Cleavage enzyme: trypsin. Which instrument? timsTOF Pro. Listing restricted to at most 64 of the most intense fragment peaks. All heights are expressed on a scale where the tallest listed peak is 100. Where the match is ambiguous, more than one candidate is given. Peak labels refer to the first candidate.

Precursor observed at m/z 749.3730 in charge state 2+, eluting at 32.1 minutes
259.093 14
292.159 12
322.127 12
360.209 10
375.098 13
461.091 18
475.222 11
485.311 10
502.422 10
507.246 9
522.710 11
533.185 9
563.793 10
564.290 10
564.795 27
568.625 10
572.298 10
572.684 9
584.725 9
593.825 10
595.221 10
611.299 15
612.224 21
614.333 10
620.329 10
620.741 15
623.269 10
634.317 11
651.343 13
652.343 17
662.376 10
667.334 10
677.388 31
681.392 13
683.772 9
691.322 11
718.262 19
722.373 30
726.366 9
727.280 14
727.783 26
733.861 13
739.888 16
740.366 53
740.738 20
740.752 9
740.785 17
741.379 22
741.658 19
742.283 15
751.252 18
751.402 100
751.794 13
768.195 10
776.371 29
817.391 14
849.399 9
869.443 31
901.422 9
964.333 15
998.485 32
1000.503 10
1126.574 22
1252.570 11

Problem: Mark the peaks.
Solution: 740.366 p-18(2+) | 998.485 y(9) | 869.443 y(8) | 722.373 y(7) | 776.371 b(6) | 1126.574 y(10) | 611.299 b(5)-18 | 259.093 b(2) | 651.343 y(6) | 634.317 y(6)-17 | 1252.570 b(11) | 620.329 y(11)(2+) | 564.290 y(10)(2+)+i | 563.793 y(10)(2+) | 901.422 b(8)-17

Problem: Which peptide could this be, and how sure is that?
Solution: EEIKEFAAGYNVK
Est. probability: 99%

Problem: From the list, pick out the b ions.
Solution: b2, b6 and b11.